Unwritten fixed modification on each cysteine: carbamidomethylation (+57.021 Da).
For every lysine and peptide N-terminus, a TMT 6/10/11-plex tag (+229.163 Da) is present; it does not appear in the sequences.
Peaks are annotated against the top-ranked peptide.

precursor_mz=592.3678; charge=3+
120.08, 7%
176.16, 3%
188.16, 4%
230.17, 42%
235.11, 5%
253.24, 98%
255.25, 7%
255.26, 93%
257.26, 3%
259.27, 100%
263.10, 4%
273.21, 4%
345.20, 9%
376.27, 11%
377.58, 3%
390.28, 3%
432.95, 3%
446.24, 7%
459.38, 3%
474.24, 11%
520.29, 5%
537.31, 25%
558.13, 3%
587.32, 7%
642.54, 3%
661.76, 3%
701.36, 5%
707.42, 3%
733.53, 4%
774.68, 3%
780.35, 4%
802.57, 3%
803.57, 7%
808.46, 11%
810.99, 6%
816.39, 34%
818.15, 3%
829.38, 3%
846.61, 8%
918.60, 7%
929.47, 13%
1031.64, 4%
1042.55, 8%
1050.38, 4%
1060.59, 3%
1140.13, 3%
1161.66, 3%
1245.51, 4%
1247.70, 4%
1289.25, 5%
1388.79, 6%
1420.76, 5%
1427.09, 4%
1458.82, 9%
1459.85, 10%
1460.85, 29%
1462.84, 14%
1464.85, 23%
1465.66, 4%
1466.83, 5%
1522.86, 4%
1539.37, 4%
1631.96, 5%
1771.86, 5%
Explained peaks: 230.17 is tag ion | 345.20 is b1+ | 376.27 is y1+ | 446.24 is a2+ | 474.24 is b2+ | 587.32 is b3+ | 701.36 is b4+ | 733.53 is y2+ | 816.39 is b5+ | 846.61 is y3+ | 929.47 is b6+ | 1042.55 is b7+
Likeliest peptide: DEINDLLKK (high, 99%)
Theoretical neutral mass: 1774.0809 Da; Precursor mass error: +0.4 ppm; Share of listed intensity explained: 21%; Cleavages seen: 8 of 8; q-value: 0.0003; Protein match: Selenoprotein F/M domain-containing protein (MGAL_10B046878, A0A8B6G4G0); Position in protein: 52-60; Measured neutral mass: 1774.082 Da

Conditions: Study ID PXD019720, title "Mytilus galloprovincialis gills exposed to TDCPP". The sample comes from Mytilus galloprovincialis. Sample conditions: run type: fraction series; material: gills; mixed conditions: control, solvent control (acetone) and TDCPP 10 µg/L at 7 and 28 days; extract: high pH reversed-phase peptide fraction; fraction: fraction 4. The proteins were cleaved with trypsin. Tandem mass spectra were obtained on LTQ Orbitrap Elite.